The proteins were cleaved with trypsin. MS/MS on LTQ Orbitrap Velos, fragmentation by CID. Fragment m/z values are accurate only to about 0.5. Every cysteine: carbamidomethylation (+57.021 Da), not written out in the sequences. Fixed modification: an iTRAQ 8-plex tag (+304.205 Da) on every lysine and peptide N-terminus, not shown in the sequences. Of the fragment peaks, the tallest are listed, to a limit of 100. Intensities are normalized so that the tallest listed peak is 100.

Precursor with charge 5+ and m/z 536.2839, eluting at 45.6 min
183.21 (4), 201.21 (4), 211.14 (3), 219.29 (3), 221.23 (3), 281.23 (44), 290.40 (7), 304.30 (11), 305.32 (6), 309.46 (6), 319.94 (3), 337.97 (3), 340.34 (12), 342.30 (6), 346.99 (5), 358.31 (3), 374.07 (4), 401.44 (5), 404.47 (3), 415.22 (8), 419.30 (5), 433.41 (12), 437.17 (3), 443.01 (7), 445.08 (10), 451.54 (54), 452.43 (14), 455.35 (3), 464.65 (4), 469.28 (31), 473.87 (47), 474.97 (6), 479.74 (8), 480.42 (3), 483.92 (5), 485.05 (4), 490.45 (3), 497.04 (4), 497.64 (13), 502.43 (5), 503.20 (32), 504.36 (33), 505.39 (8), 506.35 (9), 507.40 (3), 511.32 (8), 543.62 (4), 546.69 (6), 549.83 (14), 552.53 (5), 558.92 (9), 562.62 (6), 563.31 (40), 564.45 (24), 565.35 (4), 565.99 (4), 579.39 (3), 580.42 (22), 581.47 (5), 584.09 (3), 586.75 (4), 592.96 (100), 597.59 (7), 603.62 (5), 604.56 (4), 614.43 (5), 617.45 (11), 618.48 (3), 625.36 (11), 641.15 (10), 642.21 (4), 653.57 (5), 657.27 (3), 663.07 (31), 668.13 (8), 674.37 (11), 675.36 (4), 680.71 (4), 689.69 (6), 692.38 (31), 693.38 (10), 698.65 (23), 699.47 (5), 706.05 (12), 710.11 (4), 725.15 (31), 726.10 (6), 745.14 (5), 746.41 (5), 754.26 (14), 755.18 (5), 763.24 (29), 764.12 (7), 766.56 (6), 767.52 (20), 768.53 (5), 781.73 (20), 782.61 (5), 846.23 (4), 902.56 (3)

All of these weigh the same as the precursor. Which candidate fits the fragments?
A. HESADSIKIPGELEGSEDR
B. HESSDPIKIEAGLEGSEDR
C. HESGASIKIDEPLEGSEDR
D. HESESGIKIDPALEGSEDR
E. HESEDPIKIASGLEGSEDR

Answer: C

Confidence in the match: almost certain
Fragment ions: [(419.30, "y3"), (506.35, "y4"), (563.31, "y5"), (692.38, "y6"), (902.56, "y8"), (549.83, "b10^3"), (592.96, "b11^3"), (663.07, "b13^3"), (706.05, "b14^3"), (725.15, "b15^3"), (625.36, "b12^3 or y14-H2O^3"), (674.37, "y6-H2O or y16^3"), (507.40, "y4 13C"), (693.38, "y6 13C")]